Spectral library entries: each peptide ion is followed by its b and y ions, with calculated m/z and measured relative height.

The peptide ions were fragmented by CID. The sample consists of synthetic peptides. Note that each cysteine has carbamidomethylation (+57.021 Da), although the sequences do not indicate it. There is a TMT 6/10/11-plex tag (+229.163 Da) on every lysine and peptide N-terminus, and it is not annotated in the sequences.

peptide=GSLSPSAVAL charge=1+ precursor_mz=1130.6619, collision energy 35
374.224/3 b2+
487.308/13 b3+
557.329/3 y6+
574.340/39 b4+
644.361/1 y7+
757.445/1 y8+
758.425/14 b6+
829.462/57 b7+
928.530/100 b8+
999.567/80 b9+

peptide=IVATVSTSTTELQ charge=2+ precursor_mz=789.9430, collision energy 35
260.160/31 y2+
343.254/24 b1+
389.203/10 y3+
442.323/36 b2+
490.251/14 y4+
513.360/45 b3+
591.298/19 y5+
614.407/48 b4+
678.330/64 y6+
713.476/95 b5+
779.378/10 y7+
800.508/17 b6+
866.410/52 y8+
901.556/100 b7+
965.479/45 y9+
988.588/31 b8+
1066.526/33 y10+
1089.635/31 b9+
1137.563/17 y11+
1190.683/26 b10+
1236.632/12 y12+
1319.726/88 b11+
1432.810/81 b12+

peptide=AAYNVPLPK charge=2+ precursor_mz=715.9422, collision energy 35
301.207/7 b1+
372.244/10 b2+
376.276/5 y1+
473.328/77 y2+
535.308/13 b3+
586.413/3 y3+
649.351/49 b4+
683.465/100 y4+
748.419/78 b5+
782.534/10 y5+
845.472/4 b6+
896.577/10 y6+
958.556/31 b7+
1059.640/9 y7+
1130.677/6 y8+

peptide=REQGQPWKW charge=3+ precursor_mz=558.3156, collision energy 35
193.639/3 b1++
205.097/3 y1+
258.161/9 b2++
281.681/1 y2++
322.190/8 b3++
350.701/16 b4++
374.721/2 y3++
386.271/8 b1+
414.730/100 b5++
423.247/38 y4++
463.256/28 b6++
487.276/4 y5++
515.314/11 b2+
562.355/32 y2+
643.372/6 b3+
644.338/4 y8++
700.394/10 b4+
734.925/21 b8++
748.434/27 y3+
828.453/43 b5+
845.487/90 y4+
973.546/2 y5+
1030.567/2 y6+
1111.585/3 b7+
1158.626/2 y7+